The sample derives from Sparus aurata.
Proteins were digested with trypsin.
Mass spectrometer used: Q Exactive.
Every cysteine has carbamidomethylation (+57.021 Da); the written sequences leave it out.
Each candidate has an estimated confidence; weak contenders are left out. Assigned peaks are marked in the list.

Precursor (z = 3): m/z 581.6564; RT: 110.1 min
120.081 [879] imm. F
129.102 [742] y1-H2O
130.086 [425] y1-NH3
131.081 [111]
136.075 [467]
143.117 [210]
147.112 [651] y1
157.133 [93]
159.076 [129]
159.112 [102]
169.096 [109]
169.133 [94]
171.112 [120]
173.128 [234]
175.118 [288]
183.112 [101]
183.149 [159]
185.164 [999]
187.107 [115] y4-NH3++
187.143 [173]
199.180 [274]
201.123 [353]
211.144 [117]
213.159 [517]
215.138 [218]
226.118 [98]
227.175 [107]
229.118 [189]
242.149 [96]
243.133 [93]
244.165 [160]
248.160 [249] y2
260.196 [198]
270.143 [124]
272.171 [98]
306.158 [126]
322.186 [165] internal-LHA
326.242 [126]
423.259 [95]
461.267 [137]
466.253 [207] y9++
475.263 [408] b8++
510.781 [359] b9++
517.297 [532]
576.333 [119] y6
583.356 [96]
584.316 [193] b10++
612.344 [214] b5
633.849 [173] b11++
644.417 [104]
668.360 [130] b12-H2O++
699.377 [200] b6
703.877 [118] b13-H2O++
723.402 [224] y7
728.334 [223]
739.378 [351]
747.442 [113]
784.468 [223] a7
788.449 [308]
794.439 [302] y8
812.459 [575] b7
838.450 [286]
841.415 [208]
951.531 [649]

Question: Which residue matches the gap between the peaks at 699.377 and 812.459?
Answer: The peaks are 113.082 apart, matching leucine or isoleucine (L/I) with residue mass 113.084.

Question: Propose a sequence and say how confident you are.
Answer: LRNLDSLHAFVSAATK
Posterior probability: 0.99
Likely also present: LVLVNAMYLK [z=2] - b2 213.159, y2 260.196, b3 326.242, y3 423.259, y6 739.378, y7 838.450, y8 951.531